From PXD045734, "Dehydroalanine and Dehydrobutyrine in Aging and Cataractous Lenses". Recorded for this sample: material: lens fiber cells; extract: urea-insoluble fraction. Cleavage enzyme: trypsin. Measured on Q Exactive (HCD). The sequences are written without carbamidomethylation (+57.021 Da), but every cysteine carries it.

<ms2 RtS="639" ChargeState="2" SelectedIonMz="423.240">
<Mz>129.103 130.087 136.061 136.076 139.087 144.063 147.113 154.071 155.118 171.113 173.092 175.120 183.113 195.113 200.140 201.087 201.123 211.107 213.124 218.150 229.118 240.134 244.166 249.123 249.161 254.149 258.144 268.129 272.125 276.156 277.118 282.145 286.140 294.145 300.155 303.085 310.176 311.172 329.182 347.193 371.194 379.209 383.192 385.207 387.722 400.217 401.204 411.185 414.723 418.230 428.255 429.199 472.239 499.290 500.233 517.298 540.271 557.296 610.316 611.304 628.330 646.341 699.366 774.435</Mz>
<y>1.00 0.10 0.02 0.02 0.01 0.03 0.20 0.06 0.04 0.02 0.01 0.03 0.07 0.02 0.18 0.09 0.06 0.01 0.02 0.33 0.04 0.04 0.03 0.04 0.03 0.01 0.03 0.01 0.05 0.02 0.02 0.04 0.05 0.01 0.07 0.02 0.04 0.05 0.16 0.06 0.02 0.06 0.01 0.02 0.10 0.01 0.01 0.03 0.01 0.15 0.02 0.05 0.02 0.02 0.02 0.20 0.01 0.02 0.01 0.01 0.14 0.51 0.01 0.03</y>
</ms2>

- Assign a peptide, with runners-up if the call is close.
  AKEVAEAK, 99%

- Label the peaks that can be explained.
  {"y1-H2O": 129.10, "y1-NH3": 130.09, "y1": 147.11, "VA internal": 171.11, "AE-CO internal": 173.09, "b2-NH3": 183.11, "b2": 200.14, "AE internal": 201.09, "y2-NH3": 201.12, "EV-H2O internal": 211.11, "y2": 218.15, "EV internal": 229.12, "KE-H2O internal": 240.13, "KE internal": 258.14, "AEA internal": 272.13, "EVA-H2O internal": 282.15, "EVA internal": 300.16, "b3-H2O": 311.17, "b3": 329.18, "y3": 347.19, "VAEA internal": 371.19, "y7-NH3(2+)": 379.21, "y7(2+)": 387.72, "y4-H2O": 400.22, "y4-NH3": 401.20, "parent-NH3(2+)": 414.72, "y4": 418.23, "b4": 428.26, "EVAE internal": 429.20, "b5": 499.29, "y5": 517.30, "b6-H2O": 610.32, "b6-NH3": 611.30, "b6": 628.33, "y6": 646.34, "b7": 699.37, "y7": 774.44}

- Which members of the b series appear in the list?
  b2, b3, b4, b5, b6 and b7.

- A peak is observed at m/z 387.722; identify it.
  That peak, m/z 387.722, is y7(2+): the last 7 residues (KEVAEAK), charge 2+.

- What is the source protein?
  Periaxin (PRX, Q9BXM0), residues 369 to 376.

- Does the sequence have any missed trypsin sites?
  Missed sites: 1, after K2.